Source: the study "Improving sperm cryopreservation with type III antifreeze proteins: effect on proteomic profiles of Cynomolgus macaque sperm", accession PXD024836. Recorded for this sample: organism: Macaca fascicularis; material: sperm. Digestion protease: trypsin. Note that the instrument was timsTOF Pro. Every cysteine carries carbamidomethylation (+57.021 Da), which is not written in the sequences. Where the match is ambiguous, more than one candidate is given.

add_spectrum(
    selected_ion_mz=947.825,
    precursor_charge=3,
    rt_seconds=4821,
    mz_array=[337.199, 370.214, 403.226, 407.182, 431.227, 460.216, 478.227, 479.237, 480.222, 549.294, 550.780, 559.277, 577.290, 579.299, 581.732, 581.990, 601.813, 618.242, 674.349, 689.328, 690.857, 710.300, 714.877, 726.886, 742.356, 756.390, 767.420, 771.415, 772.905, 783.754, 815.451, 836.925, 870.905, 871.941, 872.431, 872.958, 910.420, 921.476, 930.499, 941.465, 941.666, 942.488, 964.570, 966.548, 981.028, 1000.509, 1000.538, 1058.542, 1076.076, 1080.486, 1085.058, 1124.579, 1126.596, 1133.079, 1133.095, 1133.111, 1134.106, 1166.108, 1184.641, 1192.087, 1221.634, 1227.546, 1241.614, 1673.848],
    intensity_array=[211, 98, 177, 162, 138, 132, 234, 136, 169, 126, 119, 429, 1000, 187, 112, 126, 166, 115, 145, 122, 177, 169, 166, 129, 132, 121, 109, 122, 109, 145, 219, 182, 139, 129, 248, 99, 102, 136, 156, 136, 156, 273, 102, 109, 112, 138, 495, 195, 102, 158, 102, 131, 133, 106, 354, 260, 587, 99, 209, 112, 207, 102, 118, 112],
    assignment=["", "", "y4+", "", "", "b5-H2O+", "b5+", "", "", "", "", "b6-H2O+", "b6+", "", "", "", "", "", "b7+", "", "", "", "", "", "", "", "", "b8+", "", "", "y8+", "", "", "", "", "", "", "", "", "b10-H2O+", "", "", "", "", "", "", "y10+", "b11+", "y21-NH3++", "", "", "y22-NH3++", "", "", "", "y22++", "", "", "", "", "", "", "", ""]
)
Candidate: VAGSYVPPSTVLQQIDSVANADIINAAK
Conf.: fairly high
Theoretical neutral mass: 2840.4920 Da
Explained intensity: 33%
Bonds covered: 8 of 27
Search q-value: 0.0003
Observed mass: 2840.453 Da
Peptide ends: one end was not made by the enzyme